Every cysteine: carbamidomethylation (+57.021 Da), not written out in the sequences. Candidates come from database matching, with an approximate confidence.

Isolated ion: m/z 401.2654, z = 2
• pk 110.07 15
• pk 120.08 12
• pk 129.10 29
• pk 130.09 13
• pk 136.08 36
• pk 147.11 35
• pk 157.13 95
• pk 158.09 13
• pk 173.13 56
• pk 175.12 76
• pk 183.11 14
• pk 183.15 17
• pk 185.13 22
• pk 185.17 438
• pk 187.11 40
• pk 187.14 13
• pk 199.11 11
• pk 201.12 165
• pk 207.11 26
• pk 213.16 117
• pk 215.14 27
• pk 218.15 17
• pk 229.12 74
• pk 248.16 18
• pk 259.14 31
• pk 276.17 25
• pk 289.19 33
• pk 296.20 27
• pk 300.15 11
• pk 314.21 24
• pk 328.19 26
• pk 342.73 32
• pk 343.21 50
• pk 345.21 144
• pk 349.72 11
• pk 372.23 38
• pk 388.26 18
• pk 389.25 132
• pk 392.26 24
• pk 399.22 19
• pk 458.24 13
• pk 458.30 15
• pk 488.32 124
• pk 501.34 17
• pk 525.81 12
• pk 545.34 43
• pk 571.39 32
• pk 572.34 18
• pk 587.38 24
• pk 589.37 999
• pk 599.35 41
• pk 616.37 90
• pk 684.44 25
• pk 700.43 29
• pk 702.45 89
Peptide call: VITVLTR
Estimated confidence: 99%
Other possibilities: none in contention
Mass error: +5.3 ppm; Intensity explained: 70%; From protein: Maternal embryonic leucine zipper kinase (MELK, Q14680); Taxon: Homo sapiens; Precursor neutral mass: 800.516 Da; Residues the ladder does not order: none
Annotation:
y1-17: 158.09
internal TV-28: 173.13
y1: 175.12
internal TV-18: 183.11
a2: 185.17
internal IT-28: 187.14
internal TV: 201.12
b2: 213.16
internal IT: 215.14
y2-17: 259.14
y2: 276.17
b3-18: 296.20
b3: 314.21
y6-18^2: 342.73
y3-17: 372.23
y3: 389.25
parent-18^2: 392.26
y4: 488.32
y5-17: 572.34
y5: 589.37
y6-18: 684.44
y6: 702.45

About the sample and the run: Sample origin: Homo sapiens. Protease: trypsin. The method of fragmentation was HCD.